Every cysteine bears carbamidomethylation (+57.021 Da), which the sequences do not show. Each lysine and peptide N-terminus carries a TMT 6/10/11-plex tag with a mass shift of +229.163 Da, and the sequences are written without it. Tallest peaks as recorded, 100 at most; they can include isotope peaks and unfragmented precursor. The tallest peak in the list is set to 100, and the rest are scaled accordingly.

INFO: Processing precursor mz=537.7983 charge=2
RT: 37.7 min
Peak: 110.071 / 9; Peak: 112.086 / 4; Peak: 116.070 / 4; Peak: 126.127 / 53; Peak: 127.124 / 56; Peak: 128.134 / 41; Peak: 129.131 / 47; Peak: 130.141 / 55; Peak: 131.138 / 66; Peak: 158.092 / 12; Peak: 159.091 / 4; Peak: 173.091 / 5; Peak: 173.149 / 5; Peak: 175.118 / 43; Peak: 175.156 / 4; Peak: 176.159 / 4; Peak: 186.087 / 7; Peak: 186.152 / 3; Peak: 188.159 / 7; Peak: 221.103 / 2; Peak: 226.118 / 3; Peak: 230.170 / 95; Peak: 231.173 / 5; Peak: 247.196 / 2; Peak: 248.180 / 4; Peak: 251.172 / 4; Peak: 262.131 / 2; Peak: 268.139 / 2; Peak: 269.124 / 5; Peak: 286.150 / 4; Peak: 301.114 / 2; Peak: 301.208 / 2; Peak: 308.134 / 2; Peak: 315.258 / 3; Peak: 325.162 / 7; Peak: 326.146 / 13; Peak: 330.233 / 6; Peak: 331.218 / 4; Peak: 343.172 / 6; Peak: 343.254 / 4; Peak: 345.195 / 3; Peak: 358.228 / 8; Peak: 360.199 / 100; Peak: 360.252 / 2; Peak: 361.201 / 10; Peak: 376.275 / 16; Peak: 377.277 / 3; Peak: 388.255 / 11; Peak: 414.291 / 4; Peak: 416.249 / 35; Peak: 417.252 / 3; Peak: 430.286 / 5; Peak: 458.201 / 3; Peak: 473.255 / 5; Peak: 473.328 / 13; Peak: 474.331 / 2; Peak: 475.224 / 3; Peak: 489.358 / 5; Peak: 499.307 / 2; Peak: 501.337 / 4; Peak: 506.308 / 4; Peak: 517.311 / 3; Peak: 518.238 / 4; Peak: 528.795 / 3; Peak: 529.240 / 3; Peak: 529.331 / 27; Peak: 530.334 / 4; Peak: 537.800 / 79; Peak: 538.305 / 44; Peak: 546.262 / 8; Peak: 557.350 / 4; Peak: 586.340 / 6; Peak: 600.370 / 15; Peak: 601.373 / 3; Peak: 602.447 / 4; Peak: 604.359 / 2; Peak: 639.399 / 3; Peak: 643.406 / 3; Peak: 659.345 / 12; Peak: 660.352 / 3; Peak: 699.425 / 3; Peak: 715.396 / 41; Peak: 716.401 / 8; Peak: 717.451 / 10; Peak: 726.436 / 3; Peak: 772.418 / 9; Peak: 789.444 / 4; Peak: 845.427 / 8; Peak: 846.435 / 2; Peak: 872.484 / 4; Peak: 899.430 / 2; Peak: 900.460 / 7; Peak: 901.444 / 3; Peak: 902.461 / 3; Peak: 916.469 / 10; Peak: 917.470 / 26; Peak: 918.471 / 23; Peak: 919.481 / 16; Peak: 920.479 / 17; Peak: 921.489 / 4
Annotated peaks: imm(R-17) 112.086 | reporter ion 126.127 | reporter ion 127.124 | reporter ion 128.134 | reporter ion 129.131 | reporter ion 130.141 | reporter ion 131.138 | y1-17 158.092 | imm(W) 159.091 | y1 175.118 | int(GQ) 186.087 | whole tag 230.170 | whole tag isotope 231.173 | y2-17 286.150 | int(DGQ) 301.114 | y3-17 343.172 | y3 360.199 | y3 isotope 361.201 | a1 388.255 | b1 416.249 | b1 isotope 417.252 | y4-17 458.201 | y4 475.224 | a2 501.337 | precursor-18^2 528.795 | y5-17 529.240 | b2 529.331 | b2 isotope 530.334 | precursor^2 537.800 | precursor^2 isotope 538.305 | y5 546.262 | b3 600.370 | b3 isotope 601.373 | y6 659.345 | y6 isotope 660.352 | b4 715.396 | b4 isotope 716.401 | b5 772.418
Assignment: WIADGQR (near certain, 99%)
Molecular formula: C45[13C]4H76N13[15N]O13; Mass error: -0.0 ppm; Neutral mass: 1073.582 Da; Stretches of unproven order: none

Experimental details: The study covers Homo sapiens and Mus musculus. Recorded for this sample: method: TMT isobaric labelling, high pH reversed-phase fractionation, nanoLC-MS/MS DDA; fraction: fraction 11. Protein digestion was performed with trypsin. Fragmentation was done with HCD.